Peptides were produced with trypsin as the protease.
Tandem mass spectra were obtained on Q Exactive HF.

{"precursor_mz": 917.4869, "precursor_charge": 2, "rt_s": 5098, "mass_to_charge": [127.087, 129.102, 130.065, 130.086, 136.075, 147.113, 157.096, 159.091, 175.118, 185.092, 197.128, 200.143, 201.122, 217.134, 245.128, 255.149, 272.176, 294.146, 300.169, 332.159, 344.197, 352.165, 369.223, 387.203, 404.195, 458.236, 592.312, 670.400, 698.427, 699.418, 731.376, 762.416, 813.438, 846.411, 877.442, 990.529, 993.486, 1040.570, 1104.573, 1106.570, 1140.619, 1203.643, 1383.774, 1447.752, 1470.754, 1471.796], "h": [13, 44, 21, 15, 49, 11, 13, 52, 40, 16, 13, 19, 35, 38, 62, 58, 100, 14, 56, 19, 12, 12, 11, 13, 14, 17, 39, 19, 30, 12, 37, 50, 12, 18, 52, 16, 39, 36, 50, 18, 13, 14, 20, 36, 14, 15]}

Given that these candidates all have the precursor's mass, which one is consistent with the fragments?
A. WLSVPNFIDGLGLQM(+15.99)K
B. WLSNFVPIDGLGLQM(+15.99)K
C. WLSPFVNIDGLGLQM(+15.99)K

WLSPFVNIDGLGLQM(+15.99)K, listed as C.

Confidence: near certain, 99%
Ions assigned: y1 147.113, y2 294.146, y5 592.312, y7 762.416, y8 877.442, y9 990.529, y10 1104.573, y11 1203.643, y13 1447.752, b2 300.169, b3 387.203, y1-H2O 129.102, y1-NH3 130.086, y3-H2O 404.195, y10-CH4SO 1040.570, a2 272.176, internal-SPF 332.159, internal-PFV 344.197, internal-PFVN 458.236, immonium W 159.091